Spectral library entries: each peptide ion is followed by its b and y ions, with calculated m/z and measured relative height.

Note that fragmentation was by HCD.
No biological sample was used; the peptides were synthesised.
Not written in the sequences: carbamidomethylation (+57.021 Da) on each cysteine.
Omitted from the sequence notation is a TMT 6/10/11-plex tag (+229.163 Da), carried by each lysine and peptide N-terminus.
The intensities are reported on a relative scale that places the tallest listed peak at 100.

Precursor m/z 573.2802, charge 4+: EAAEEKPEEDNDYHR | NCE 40
<p m="156.593" h="4.0"/> y2++
<p m="175.119" h="39.0"/> y1
<p m="238.124" h="6.0"/> y3++
<p m="295.638" h="2.0"/> y4++
<p m="312.178" h="25.0"/> y2
<p m="352.659" h="1.0"/> y5++
<p m="359.213" h="23.0"/> b1
<p m="410.173" h="1.0"/> y6++
<p m="430.250" h="46.0"/> b2
<p m="475.241" h="45.0"/> y3
<p m="501.287" h="56.0"/> b3
<p m="558.819" h="100.0"/> b6++
<p m="587.742" h="2.0"/> y9++
<p m="590.268" h="16.0"/> y4
<p m="607.345" h="2.0"/> b7++
<p m="630.330" h="52.0"/> b4
<p m="671.866" h="13.0"/> b8++
<p m="704.311" h="21.0"/> y5
<p m="736.388" h="4.0"/> b9++
<p m="759.372" h="24.0"/> b5
<p m="766.371" h="3.0"/> y10++
<p m="793.901" h="11.0"/> b10++
<p m="819.338" h="15.0"/> y6
<p m="850.923" h="1.0"/> b11++
<p m="908.436" h="5.0"/> b12++
<p m="948.381" h="12.0"/> y7
<p m="1077.423" h="10.0"/> y8
<p m="1174.476" h="10.0"/> y9

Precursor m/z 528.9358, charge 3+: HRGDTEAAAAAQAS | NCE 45
<p m="106.050" h="11.0"/> y1
<p m="177.087" h="8.0"/> y2
<p m="348.193" h="16.0"/> b4++
<p m="367.229" h="1.0"/> b1
<p m="398.717" h="2.0"/> b5++
<p m="463.238" h="27.0"/> b6++
<p m="498.757" h="53.0"/> b7++
<p m="523.330" h="1.0"/> b2
<p m="534.275" h="100.0"/> b8++
<p m="569.794" h="76.0"/> b9++
<p m="605.312" h="22.0"/> b10++
<p m="640.831" h="2.0"/> b11++
<p m="695.379" h="3.0"/> b4
<p m="925.469" h="2.0"/> b6
<p m="996.506" h="3.0"/> b7
<p m="1067.543" h="4.0"/> b8
<p m="1138.580" h="2.0"/> b9

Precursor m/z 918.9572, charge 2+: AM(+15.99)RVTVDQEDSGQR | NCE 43
<p m="175.119" h="35.0"/> y1
<p m="301.207" h="17.0"/> b1
<p m="303.178" h="3.0"/> y2
<p m="360.199" h="7.0"/> y3
<p m="447.231" h="100.0"/> y4
<p m="448.243" h="22.0"/> b2
<p m="562.258" h="10.0"/> y5
<p m="691.301" h="2.0"/> y6
<p m="695.339" h="3.0"/> y12++
<p m="695.845" h="4.0"/> b10++
<p m="819.359" h="33.0"/> y7
<p m="934.386" h="5.0"/> y8
<p m="1033.454" h="6.0"/> y9
<p m="1134.502" h="4.0"/> y10
<p m="1233.571" h="2.0"/> y11

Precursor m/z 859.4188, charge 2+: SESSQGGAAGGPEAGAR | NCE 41
<p m="175.119" h="79.0"/> y1
<p m="246.156" h="7.0"/> y2
<p m="303.178" h="13.0"/> y3
<p m="317.202" h="51.0"/> b1
<p m="374.215" h="100.0"/> y4
<p m="446.245" h="71.0"/> b2
<p m="503.257" h="9.0"/> y5
<p m="533.277" h="36.0"/> b3
<p m="600.310" h="19.0"/> y6
<p m="620.309" h="29.0"/> b4
<p m="657.331" h="19.0"/> y7
<p m="714.353" h="28.0"/> y8
<p m="748.367" h="28.0"/> b5
<p m="785.390" h="21.0"/> y9
<p m="805.389" h="20.0"/> b6
<p m="856.427" h="11.0"/> y10
<p m="862.410" h="50.0"/> b7
<p m="913.449" h="20.0"/> y11
<p m="933.448" h="43.0"/> b8
<p m="970.470" h="44.0"/> y12
<p m="1004.485" h="29.0"/> b9
<p m="1061.506" h="19.0"/> b10
<p m="1098.529" h="12.0"/> y13
<p m="1118.528" h="29.0"/> b11
<p m="1185.561" h="16.0"/> y14
<p m="1272.593" h="30.0"/> y15
<p m="1401.635" h="4.0"/> y16
<p m="1543.719" h="5.0"/> b16

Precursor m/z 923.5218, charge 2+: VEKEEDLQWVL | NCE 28
<p m="231.170" h="1.0"/> y2
<p m="329.239" h="2.0"/> b1
<p m="417.250" h="2.0"/> y3
<p m="458.281" h="2.0"/> b2
<p m="537.316" h="2.0"/> b5++
<p m="594.829" h="22.0"/> b6++
<p m="651.371" h="7.0"/> b7++
<p m="715.401" h="64.0"/> b8++
<p m="808.440" h="87.0"/> b9++
<p m="857.974" h="100.0"/> b10++
<p m="1188.651" h="4.0"/> b6
<p m="1301.735" h="2.0"/> b7
<p m="1429.794" h="4.0"/> b8

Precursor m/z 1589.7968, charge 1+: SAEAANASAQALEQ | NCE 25
<p m="388.239" h="3.0"/> b2
<p m="517.282" h="17.0"/> b3
<p m="588.299" h="15.0"/> y5
<p m="659.356" h="22.0"/> b5
<p m="773.399" h="27.0"/> b6
<p m="844.436" h="44.0"/> b7
<p m="931.448" h="41.0"/> y9
<p m="1002.485" h="44.0"/> y10
<p m="1130.564" h="56.0"/> b10
<p m="1201.601" h="70.0"/> b11
<p m="1314.685" h="80.0"/> b12
<p m="1443.728" h="100.0"/> b13

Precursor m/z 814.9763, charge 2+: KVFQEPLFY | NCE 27
<p m="329.150" h="9.0"/> y2
<p m="481.315" h="5.0"/> b4++
<p m="539.286" h="16.0"/> y4
<p m="545.837" h="36.0"/> b5++
<p m="587.428" h="4.0"/> b1
<p m="594.363" h="26.0"/> b6++
<p m="650.905" h="100.0"/> b7++
<p m="668.329" h="2.0"/> y5
<p m="686.497" h="3.0"/> b2
<p m="724.439" h="88.0"/> b8++
<p m="833.565" h="4.0"/> b3
<p m="961.624" h="9.0"/> b4
<p m="1090.666" h="36.0"/> b5
<p m="1300.803" h="9.0"/> b7

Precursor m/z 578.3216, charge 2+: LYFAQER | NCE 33
<p m="175.119" h="100.0"/> y1
<p m="304.162" h="7.0"/> y2
<p m="343.254" h="53.0"/> b1
<p m="432.220" h="6.0"/> y3
<p m="503.257" h="10.0"/> y4
<p m="506.318" h="46.0"/> b2
<p m="650.326" h="22.0"/> y5
<p m="653.386" h="54.0"/> b3
<p m="724.423" h="51.0"/> b4
<p m="813.389" h="51.0"/> y6
<p m="852.482" h="31.0"/> b5
<p m="981.524" h="25.0"/> b6

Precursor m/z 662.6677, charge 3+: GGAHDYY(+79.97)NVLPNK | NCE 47
<p m="276.658" h="31.0"/> b4++
<p m="287.192" h="2.0"/> b1
<p m="294.189" h="3.0"/> y3++
<p m="334.172" h="100.0"/> b5++
<p m="344.213" h="6.0"/> b2
<p m="376.276" h="22.0"/> y1
<p m="415.250" h="37.0"/> b3
<p m="415.703" h="17.0"/> b6++
<p m="490.319" h="17.0"/> y2
<p m="537.218" h="14.0"/> b7++
<p m="552.309" h="11.0"/> b4
<p m="587.371" h="35.0"/> y3
<p m="594.240" h="7.0"/> b8++
<p m="667.336" h="21.0"/> b5
<p m="700.456" h="5.0"/> y4
<p m="830.399" h="2.0"/> b6

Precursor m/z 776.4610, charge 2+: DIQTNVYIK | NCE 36
<p m="345.197" h="100.0"/> b1
<p m="376.276" h="98.0"/> y1
<p m="458.281" h="50.0"/> b2
<p m="489.360" h="48.0"/> y2
<p m="586.340" h="62.0"/> b3
<p m="604.366" h="1.0"/> y8++
<p m="652.423" h="72.0"/> y3
<p m="687.387" h="26.0"/> b4
<p m="751.492" h="25.0"/> y4
<p m="801.430" h="68.0"/> b5
<p m="865.534" h="29.0"/> y5
<p m="900.499" h="68.0"/> b6
<p m="966.582" h="42.0"/> y6
<p m="1063.562" h="61.0"/> b7
<p m="1094.641" h="29.0"/> y7
<p m="1176.646" h="32.0"/> b8
<p m="1207.725" h="22.0"/> y8

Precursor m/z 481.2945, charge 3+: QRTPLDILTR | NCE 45
<p m="175.119" h="64.0"/> y1
<p m="257.669" h="18.0"/> b2++
<p m="276.167" h="13.0"/> y2
<p m="308.192" h="4.0"/> b3++
<p m="356.719" h="1.0"/> b4++
<p m="358.229" h="26.0"/> b1
<p m="389.251" h="17.0"/> y3
<p m="413.261" h="7.0"/> b5++
<p m="414.253" h="1.0"/> y7++
<p m="470.774" h="100.0"/> b6++
<p m="502.335" h="50.0"/> y4
<p m="514.330" h="2.0"/> b2
<p m="527.316" h="4.0"/> b7++
<p m="617.362" h="24.0"/> y5
<p m="634.382" h="1.0"/> b9++
<p m="712.430" h="3.0"/> b4
<p m="730.446" h="11.0"/> y6
<p m="825.514" h="1.0"/> b5
<p m="827.499" h="18.0"/> y7
<p m="928.546" h="3.0"/> y8
<p m="940.541" h="11.0"/> b6

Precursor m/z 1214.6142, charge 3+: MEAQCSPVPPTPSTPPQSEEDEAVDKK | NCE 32
<p m="361.211" h="3.0"/> b1
<p m="367.270" h="24.0"/> y2++
<p m="376.276" h="7.0"/> y1
<p m="424.784" h="2.0"/> y3++
<p m="490.253" h="8.0"/> b2
<p m="509.837" h="3.0"/> y5++
<p m="561.290" h="7.0"/> b3
<p m="574.358" h="10.0"/> y6++
<p m="631.871" h="3.0"/> y7++
<p m="689.349" h="12.0"/> b4
<p m="696.393" h="2.0"/> y8++
<p m="733.534" h="18.0"/> y2
<p m="804.430" h="3.0"/> y10++
<p m="848.561" h="7.0"/> y3
<p m="849.380" h="13.0"/> b5
<p m="868.459" h="2.0"/> y11++
<p m="916.986" h="5.0"/> y12++
<p m="936.412" h="30.0"/> b6
<p m="947.629" h="3.0"/> y4
<p m="965.512" h="100.0"/> y13++
<p m="1016.036" h="7.0"/> y14++
<p m="1018.666" h="3.0"/> y5
<p m="1033.464" h="4.0"/> b7
<p m="1108.078" h="25.0"/> y16++
<p m="1132.533" h="100.0"/> b8
<p m="1147.709" h="7.0"/> y6
<p m="1158.602" h="2.0"/> y17++
<p m="1207.129" h="4.0"/> y18++
<p m="1255.655" h="72.0"/> y19++
<p m="1262.736" h="3.0"/> y7
<p m="1391.778" h="2.0"/> y8
<p m="1427.686" h="5.0"/> b11
<p m="1832.964" h="2.0"/> y12
<p m="1930.017" h="3.0"/> y13

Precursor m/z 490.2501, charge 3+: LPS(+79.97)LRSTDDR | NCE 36
<p m="175.119" h="63.0"/> y1
<p m="290.146" h="100.0"/> y2
<p m="343.254" h="47.0"/> b1
<p m="375.180" h="1.0"/> y6++
<p m="405.173" h="6.0"/> y3
<p m="431.723" h="8.0"/> y7++
<p m="440.307" h="2.0"/> b2
<p m="506.221" h="8.0"/> y4
<p m="593.253" h="22.0"/> y5

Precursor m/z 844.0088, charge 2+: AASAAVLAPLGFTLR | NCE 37
<p m="175.119" h="51.0"/> y1
<p m="288.203" h="9.0"/> y2
<p m="301.207" h="74.0"/> b1
<p m="372.244" h="54.0"/> b2
<p m="389.251" h="5.0"/> y3
<p m="459.276" h="51.0"/> b3
<p m="530.314" h="55.0"/> b4
<p m="536.319" h="3.0"/> y4
<p m="593.341" h="8.0"/> y5
<p m="601.351" h="100.0"/> b5
<p m="700.419" h="92.0"/> b6
<p m="706.425" h="2.0"/> y6
<p m="803.477" h="45.0"/> y7
<p m="813.503" h="63.0"/> b7
<p m="874.515" h="35.0"/> y8
<p m="884.540" h="66.0"/> b8
<p m="987.599" h="39.0"/> y9
<p m="1086.667" h="22.0"/> y10
<p m="1094.677" h="3.0"/> b10
<p m="1151.699" h="2.0"/> b11
<p m="1157.704" h="26.0"/> y11
<p m="1228.741" h="18.0"/> y12
<p m="1298.767" h="2.0"/> b12
<p m="1315.773" h="28.0"/> y13
<p m="1386.810" h="29.0"/> y14